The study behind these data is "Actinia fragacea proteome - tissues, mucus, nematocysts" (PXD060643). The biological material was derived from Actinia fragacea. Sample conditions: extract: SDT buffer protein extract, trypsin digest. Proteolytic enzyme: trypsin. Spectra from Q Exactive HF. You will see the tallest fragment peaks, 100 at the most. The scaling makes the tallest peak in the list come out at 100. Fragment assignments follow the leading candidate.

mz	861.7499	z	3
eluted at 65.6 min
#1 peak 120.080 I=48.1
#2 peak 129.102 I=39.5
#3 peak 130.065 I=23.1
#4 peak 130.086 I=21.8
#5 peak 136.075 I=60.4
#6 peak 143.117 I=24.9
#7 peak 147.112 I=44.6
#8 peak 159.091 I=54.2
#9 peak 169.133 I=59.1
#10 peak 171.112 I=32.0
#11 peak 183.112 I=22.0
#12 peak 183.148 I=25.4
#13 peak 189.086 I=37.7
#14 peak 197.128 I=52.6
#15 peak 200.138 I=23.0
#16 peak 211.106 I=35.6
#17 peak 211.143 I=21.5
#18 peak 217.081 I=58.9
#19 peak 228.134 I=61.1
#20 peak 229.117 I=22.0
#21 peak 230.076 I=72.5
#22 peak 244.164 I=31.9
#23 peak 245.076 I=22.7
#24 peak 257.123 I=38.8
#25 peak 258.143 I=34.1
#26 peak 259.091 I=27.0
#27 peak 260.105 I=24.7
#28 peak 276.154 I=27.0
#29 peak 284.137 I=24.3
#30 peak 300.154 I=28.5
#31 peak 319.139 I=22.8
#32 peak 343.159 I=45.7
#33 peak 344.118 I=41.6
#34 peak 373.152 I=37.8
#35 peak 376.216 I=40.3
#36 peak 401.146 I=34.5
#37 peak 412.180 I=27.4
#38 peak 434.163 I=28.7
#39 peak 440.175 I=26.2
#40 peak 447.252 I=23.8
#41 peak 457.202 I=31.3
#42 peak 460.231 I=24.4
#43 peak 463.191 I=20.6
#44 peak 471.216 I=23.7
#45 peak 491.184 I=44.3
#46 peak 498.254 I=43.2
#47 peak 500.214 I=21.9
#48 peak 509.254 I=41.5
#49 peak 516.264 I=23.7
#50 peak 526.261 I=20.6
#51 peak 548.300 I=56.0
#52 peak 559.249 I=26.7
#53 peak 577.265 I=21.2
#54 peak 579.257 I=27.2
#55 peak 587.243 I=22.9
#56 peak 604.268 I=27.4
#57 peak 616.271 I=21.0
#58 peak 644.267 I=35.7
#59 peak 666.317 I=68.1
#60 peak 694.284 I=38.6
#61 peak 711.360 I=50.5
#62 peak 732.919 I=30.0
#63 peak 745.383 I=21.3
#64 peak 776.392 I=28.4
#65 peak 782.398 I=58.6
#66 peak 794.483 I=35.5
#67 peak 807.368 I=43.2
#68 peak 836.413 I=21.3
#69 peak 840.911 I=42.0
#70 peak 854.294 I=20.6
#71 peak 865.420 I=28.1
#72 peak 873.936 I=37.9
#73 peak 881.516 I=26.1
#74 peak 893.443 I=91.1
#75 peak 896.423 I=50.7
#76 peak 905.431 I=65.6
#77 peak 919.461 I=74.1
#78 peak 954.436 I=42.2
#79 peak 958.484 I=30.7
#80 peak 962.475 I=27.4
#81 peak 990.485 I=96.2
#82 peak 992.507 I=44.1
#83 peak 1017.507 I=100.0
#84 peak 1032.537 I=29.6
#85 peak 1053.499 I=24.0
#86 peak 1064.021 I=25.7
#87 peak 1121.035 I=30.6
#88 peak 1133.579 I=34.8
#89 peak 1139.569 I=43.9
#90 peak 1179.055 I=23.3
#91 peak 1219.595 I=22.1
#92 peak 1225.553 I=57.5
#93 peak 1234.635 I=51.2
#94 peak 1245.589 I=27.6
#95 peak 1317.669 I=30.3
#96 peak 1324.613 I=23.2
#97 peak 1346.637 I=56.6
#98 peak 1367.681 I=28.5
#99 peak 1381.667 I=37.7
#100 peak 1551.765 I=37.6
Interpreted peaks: {"y1": 147.112, "y3": 376.216, "y4": 447.252, "y5": 548.300, "y6": 711.360, "y7": 782.398, "y8": 919.461, "y8(2+)": 460.231, "y9": 1032.537, "y10": 1133.579, "y11": 1234.635, "y12": 1381.667, "y14": 1551.765, "y14(2+)": 776.392, "y15(2+)": 840.911, "y16(2+)": 905.431, "y18(2+)": 990.485, "y19(2+)": 1064.021, "y20(2+)": 1121.035, "b2": 228.134, "b3": 343.159, "b4": 457.202, "b5": 604.268, "y1-18": 129.102, "y1-17": 130.086, "y2-17": 258.143, "y12-64": 1317.669, "y16-18(2+)": 896.423, "y18-64(2+)": 958.484, "b2-17": 211.106, "b4-17": 440.175, "b5-17": 587.243, "b6-17": 644.267, "a2": 200.138, "internal-GIE": 300.154, "internal-NFG": 319.139, "internal-NDN": 344.118, "internal-DNFG": 434.163, "internal-NDNF": 491.184, "Imm-F": 120.080, "Imm-Y": 136.075}
Proposed sequence: INDNFGIEEGLM[Oxidation]TTIHAYTATQK, probability 0.99
PTMs: oxidation on M12
Elemental formula: C112H175N29O39S
Monoisotopic mass: 2582.2323 Da
Error: -1.7 ppm
Matched intensity: 44%
Source protein: Glyceraldehyde-3-phosphate dehydrogenase (LOC116300146, A0A6P8I9T7)
Precursor neutral mass: 2582.228 Da
Specificity: one end was not made by the enzyme